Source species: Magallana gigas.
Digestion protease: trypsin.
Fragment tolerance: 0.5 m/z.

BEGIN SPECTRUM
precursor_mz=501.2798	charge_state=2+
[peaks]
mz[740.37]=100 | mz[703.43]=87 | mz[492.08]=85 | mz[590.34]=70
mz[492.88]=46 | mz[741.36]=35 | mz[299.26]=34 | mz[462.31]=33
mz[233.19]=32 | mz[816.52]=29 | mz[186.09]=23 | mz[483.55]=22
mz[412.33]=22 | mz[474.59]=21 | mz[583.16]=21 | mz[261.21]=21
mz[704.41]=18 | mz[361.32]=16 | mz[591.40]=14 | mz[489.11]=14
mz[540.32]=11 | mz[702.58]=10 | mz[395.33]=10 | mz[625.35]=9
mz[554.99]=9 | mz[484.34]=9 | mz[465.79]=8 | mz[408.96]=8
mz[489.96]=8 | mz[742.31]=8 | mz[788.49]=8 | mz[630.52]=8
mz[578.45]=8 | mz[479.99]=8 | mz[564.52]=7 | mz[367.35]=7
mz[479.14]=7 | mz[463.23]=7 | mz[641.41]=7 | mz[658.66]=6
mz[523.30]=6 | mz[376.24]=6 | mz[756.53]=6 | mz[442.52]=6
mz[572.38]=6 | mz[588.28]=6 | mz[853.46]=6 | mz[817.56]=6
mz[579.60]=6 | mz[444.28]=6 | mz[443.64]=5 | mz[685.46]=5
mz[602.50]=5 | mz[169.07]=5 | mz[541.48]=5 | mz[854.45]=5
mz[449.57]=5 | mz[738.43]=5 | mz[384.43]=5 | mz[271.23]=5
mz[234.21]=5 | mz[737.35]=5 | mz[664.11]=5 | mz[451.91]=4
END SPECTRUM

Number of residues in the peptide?
Residue count: 8.

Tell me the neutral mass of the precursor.
1000.545 Da, i.e. (m/z − 1.00728) × 2.

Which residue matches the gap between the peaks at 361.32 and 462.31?
Here the gap is 100.99, a match for threonine (T) with its residue mass of 101.05.

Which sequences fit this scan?
ANILQTWR
P(correct): 99%

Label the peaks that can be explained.
169.07: b2-NH3
186.09: b2
271.23: a3
299.26: b3
361.32: y2
395.33: b4-NH3
408.96: y6++
412.33: b4
444.28: y3-H2O
462.31: y3
463.23: y3 isotope
465.79: y7++
492.08: precursor-H2O++
523.30: b5-NH3
540.32: b5
541.48: b5 isotope
572.38: y4-H2O
590.34: y4
591.40: y4 isotope
641.41: b6
685.46: y5-H2O
703.43: y5
704.41: y5 isotope
816.52: y6
817.56: y6 isotope

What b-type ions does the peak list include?
b2, b3, b4, b5 and b6.

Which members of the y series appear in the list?
y2, y3, y4, y5, y6 and y7.